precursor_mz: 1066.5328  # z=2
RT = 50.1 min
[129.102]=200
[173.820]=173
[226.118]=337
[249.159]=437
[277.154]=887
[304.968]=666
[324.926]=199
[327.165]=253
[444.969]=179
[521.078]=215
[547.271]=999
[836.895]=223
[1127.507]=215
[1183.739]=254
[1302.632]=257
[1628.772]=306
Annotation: 547.271 y5, 1302.632 y12, 1628.772 y15 +PQT, 277.154 b2 +IY, 129.102 y1-H2O, 249.159 a2, 226.118 int. QP, 327.165 int. PQT
Possible sequences:
- IYVQPQTPQSQMALPSSEK | low, 60%
Precursor neutral mass: 2131.051 Da

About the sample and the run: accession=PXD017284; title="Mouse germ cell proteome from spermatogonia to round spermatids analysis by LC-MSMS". The sample was taken from Mus musculus. Conditions of this sample: material: male germ cells; fraction: fraction 3. Proteolytic enzyme: trypsin. Instrument: Q Exactive HF (fragmentation by HCD).